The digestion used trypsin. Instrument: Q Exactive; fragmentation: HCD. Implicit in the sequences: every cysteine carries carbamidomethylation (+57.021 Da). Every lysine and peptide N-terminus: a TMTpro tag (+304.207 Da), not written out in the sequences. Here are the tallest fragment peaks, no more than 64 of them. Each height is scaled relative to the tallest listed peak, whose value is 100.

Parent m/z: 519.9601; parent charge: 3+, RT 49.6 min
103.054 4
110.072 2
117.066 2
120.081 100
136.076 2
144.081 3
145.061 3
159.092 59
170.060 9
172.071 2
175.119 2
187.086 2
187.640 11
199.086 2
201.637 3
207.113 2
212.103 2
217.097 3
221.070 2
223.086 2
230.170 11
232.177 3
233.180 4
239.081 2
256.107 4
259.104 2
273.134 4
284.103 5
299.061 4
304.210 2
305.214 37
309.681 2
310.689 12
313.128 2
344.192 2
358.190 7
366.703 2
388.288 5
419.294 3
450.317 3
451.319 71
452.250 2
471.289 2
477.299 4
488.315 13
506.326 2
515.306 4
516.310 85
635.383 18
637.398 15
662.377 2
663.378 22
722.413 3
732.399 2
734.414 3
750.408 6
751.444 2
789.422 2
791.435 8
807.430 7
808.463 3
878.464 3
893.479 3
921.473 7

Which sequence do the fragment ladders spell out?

Precursor record: m/z 519.9601 | charge 3+ | neutral mass 1556.858 Da.

Starting from water plus a proton (19.018), the y series reads from the C-terminus:
y1 451.319: +432.301 = K(+304.21)
y2 637.398: +186.079 = W
y3 751.444: +114.046 = N
y4 808.463: +57.019 = G
What is left from the last y ion to MH+: 749.40 = a gap, left open

b ladder, read from the N-terminal end, beginning with a proton (1.007):
b2 516.310: +515.303 = perhaps N + P, after taking off the terminal +304.21 (order unknown)
b3 663.378: +147.068 = F
b4 750.408: +87.030 = S
b5 807.430: +57.022 = G
b6 921.473: +114.043 = N
MH+ less water exceeds the last b ion by 618.38, corresponding to perhaps K(+304.21) + W (order unknown)

So far the sequence reads [515.303 Da]FSGNWK, with masses in place of the unread parts.

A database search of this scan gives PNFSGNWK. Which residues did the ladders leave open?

515.303 = (tmtpro)-PN (calculated 515.303)
Peptide mass: 1556.860 Da (calculated).

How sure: 99%
Peak annotations:
117.07  int(SG-CO)
120.08  immonium F
145.06  int(SG)
159.09  immonium W
172.07  int(GN)
259.10  int(SGN)
305.21  tag ion
310.69  y2-NH3^2+
451.32  y1
488.32  a2
516.31  b2
635.38  a3
637.40  y2
663.38  b3
722.41  a4
732.40  b4-H2O
734.41  y3-NH3
750.41  b4
751.44  y3
789.42  b5-H2O
791.44  y4-NH3
807.43  b5
808.46  y4
878.46  y5-NH3
893.48  a6
921.47  b6